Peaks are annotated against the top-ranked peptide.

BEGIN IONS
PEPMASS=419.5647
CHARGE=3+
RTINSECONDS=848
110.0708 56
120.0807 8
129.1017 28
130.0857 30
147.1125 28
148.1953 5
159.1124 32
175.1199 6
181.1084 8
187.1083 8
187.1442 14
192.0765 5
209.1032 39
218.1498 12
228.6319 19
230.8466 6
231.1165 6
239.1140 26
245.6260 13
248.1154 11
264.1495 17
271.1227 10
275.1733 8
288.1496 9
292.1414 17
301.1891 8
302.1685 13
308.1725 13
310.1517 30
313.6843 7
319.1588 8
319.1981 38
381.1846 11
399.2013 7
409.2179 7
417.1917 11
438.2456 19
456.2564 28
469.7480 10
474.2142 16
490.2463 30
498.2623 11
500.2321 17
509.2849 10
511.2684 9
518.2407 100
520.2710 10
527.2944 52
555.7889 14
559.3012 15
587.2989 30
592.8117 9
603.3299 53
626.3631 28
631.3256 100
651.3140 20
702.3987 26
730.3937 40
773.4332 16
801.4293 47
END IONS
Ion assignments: 110.0708 = imm(H), 129.1017 = y1-H2O, 130.0857 = y1-NH3, 147.1125 = y1, 181.1084 = AH-CO internal, 209.1032 = AH internal, 218.1498 = y2, 228.6319 = y4²⁺, 239.1140 = HT internal, 264.1495 = y5²⁺, 271.1227 = b2-NH3, 288.1496 = b2, 292.1414 = AHT-H2O internal, 301.1891 = y3-H2O, 302.1685 = y3-NH3, 308.1725 = VAH internal, 310.1517 = AHT internal, 313.6843 = y6²⁺, 319.1981 = y3, 409.2179 = VAHT internal, 417.1917 = b3, 438.2456 = y4-H2O, 456.2564 = y4, 469.7480 = b8²⁺, 490.2463 = a4, 500.2321 = b4-H2O, 509.2849 = y5-H2O, 511.2684 = b9-H2O²⁺, 518.2407 = b4, 520.2710 = b9²⁺, 527.2944 = y5, 555.7889 = b10²⁺, 603.3299 = a5, 626.3631 = y6, 631.3256 = b5, 702.3987 = a6, 730.3937 = b6, 773.4332 = a7, 801.4293 = b7
Likeliest peptide: MRETLVAHTAK
Reliability: 99%
Modifications: none
Theoretical neutral mass: 1255.6707 Da
Precursor mass error: +1.3 ppm
Cleavages seen: 9 of 10
Protein's organism: Toxoplasma gondii
Precursor neutral mass: 1255.672 Da

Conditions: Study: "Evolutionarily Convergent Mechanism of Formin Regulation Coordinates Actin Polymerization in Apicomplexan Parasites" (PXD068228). The sample was taken from Toxoplasma gondii ME49. Conditions of this sample: strain: ME49; extract: in-gel tryptic digest. The protease here was trypsin. The peptides were measured on Orbitrap Eclipse.